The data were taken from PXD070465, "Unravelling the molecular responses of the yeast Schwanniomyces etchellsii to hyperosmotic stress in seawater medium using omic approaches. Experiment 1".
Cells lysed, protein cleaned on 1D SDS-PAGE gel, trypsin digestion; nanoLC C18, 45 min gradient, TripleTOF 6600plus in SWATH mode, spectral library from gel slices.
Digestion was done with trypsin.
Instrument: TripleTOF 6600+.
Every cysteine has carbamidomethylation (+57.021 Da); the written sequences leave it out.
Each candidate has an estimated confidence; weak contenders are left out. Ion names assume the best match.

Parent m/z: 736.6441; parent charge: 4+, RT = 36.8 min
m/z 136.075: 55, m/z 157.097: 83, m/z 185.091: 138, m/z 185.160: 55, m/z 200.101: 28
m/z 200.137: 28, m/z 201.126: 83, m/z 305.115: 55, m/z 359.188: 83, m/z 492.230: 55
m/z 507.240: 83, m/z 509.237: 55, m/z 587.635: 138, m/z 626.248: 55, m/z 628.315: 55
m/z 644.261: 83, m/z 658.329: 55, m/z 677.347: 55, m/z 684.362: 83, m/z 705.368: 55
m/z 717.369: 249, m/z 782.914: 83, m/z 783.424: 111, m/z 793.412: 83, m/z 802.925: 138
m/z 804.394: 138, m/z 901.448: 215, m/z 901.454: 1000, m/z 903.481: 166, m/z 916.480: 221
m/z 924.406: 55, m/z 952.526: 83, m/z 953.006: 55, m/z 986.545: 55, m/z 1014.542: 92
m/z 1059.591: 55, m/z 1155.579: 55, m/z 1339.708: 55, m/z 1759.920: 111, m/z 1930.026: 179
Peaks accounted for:
507.240,y4
717.369,y6
359.188,y6++
804.394,y7
901.454,y8
1014.542,y9
802.925,y15++
1155.579,b9
1339.708,b11
1759.920,b15
1930.026,b17
793.412,b13-H2O++
157.097,int. VG
185.091,int. PS
200.101,int. QA
136.075,imm. Y
Shortlist:
* RVNKDDIWQALYTVGAVLPSPIATCR - probable
PTMs: only the fixed ones
Molecular formula: C131H211N37O38S
Theoretical neutral mass: 2942.5436 Da
Precursor mass error: +1.2 ppm
Measured neutral mass: 2942.547 Da